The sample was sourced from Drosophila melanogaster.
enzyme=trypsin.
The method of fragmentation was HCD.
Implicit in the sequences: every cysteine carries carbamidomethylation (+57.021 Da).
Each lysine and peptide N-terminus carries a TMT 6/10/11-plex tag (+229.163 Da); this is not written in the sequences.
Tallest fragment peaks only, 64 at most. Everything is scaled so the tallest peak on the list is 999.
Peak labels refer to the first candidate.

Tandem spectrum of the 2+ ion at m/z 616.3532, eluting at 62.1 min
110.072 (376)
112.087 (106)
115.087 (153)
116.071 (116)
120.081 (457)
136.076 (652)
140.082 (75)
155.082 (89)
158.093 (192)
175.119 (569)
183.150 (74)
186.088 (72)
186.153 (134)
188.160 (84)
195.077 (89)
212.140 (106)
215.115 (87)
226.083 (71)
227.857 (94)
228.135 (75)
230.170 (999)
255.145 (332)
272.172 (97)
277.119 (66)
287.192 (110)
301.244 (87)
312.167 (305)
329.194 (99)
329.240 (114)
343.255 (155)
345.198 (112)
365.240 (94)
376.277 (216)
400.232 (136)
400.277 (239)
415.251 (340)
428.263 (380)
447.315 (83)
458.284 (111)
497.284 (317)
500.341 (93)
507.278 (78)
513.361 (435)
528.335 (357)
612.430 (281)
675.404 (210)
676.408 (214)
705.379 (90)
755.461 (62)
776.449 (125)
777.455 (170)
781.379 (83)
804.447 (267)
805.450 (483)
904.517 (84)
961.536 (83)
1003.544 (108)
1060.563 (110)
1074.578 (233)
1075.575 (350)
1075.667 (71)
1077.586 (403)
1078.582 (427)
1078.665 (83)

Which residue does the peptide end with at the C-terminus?
Arginine, symbol R.

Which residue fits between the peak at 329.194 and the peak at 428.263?
Difference 99.069, in line with valine (V) (residue mass 99.068).

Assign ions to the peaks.
175.119 [y1 +R]; 272.172 [y2 +P]; 329.194 [y3 +G]; 428.263 [y4 +V]; 287.192 [b1 +G]; 415.251 [b2 +Q]; 528.335 [b3 +I]; 675.404 [b4 +F]; 804.447 [b5 +E]; 158.093 [y1-NH3]; 255.145 [y2-NH3]; 312.167 [y3-NH3]; 400.232 [y7-H2O^2]; 500.341 [a3]; 776.449 [a5]; 112.087 [R-NH3 immonium]; 120.081 [F immonium]; 230.170 [tag ion]

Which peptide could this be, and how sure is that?
GQIFEVGPR
Confidence: 99%

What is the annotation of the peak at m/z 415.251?
m/z 415.251 is due to b2, that is, the first 2 residues (GQ), charge 1+.

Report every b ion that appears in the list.
b1, b2, b3, b4 and b5.

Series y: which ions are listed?
y1, y2, y3 and y4.